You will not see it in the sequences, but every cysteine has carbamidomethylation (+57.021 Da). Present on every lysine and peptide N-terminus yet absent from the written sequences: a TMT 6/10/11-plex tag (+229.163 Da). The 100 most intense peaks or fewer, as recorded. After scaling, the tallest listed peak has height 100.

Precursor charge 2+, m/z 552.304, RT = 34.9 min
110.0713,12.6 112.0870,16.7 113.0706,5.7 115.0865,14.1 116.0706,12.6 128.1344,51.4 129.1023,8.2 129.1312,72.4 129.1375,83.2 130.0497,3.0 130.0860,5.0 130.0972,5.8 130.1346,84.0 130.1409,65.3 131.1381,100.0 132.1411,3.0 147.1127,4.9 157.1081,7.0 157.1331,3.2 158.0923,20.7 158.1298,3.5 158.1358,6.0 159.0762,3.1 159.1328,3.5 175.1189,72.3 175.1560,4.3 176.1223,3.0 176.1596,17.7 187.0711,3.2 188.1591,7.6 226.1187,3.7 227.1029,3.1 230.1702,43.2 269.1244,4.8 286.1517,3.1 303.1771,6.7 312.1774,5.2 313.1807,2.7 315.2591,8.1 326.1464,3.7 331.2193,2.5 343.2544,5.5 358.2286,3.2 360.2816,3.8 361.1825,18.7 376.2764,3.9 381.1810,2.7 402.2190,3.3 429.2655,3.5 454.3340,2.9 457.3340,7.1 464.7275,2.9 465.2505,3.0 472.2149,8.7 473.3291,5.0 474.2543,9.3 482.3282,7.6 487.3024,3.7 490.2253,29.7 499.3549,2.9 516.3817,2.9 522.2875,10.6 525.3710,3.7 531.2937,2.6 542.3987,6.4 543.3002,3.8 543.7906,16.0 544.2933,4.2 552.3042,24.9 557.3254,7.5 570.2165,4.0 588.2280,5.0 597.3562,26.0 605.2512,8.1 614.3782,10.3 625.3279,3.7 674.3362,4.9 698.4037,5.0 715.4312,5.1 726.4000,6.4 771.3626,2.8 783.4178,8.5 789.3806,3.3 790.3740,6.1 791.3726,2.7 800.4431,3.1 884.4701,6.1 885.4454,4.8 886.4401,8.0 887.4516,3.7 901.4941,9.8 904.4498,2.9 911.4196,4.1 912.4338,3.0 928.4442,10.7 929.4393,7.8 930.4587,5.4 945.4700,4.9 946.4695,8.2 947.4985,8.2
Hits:
#1 LRDEGER [almost certain, 98%]
Elemental formula: C42[13C]4H79N14[15N]O16 | Theoretical neutral mass: 1102.5934 Da | Explained intensity: 69% | Backbone bonds with an ion: 6 of 6 | Protein: Nesprin-2 (SYNE2, Q8WXH0) | Location: 4692-4698 | Organism: Homo sapiens | Precursor neutral mass: 1102.593 Da
Fragment matches:
immonium R-NH3	112.0870
reporter	128.1344
reporter	129.1312
reporter	129.1375
reporter	130.1346
reporter	130.1409
reporter	131.1381
reporter 13C	132.1411
y1-H2O	157.1081
y1-NH3	158.0923
y1	175.1189
y1 13C	176.1223
tag ion	230.1702
y2-H2O	286.1517
a1	315.2591
b1	343.2544
y3	361.1825
y6++	381.1810
b6++	465.2505
y4-H2O	472.2149
b2-NH3	482.3282
y4	490.2253
b2	499.3549
precursor-H2O++	543.3002
precursor-NH3++	543.7906
precursor-NH3++ 13C	544.2933
precursor++	552.3042
y5-NH3	588.2280
b3-NH3	597.3562
y5	605.2512
b3	614.3782
b4-NH3	726.4000
b5-NH3	783.4178
b5	800.4431

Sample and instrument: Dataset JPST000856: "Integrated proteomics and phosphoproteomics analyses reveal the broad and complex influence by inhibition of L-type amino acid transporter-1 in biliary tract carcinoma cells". The sample originates from Homo sapiens. Experimental condition: strain: KKU-100; material: biliary tract cancer cells; extract: whole proteome. The protease used was trypsin. Recorded on Q Exactive.